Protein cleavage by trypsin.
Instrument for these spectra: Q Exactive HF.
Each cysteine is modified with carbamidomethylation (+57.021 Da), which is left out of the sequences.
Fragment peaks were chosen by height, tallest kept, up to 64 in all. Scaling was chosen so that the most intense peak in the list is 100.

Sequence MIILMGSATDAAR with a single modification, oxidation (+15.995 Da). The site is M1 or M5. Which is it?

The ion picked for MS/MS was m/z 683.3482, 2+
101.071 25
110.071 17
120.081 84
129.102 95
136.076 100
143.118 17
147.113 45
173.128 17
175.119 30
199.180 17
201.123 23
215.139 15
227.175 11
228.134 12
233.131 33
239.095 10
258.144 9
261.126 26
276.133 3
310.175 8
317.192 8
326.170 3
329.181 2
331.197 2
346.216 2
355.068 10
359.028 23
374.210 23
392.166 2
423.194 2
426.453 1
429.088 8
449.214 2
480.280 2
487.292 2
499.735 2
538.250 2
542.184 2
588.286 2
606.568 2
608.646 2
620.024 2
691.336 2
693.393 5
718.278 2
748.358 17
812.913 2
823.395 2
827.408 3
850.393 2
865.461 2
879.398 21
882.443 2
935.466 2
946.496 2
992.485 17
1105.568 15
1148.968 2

It sits on M1: M(ox)IILMGSATDAAR. Ion(s) b2 at 261.126, b3 at 374.210 and y9 at 879.398: match for M1, no match for M5.

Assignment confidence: 0.99
Peak labels: y1 175.119, a2 233.131, b2 261.126, y3 317.192, a3 346.216, b3 374.210, b4 487.292, y7 691.336, y8 748.358, y9 879.398, y10 992.485, y11 1105.568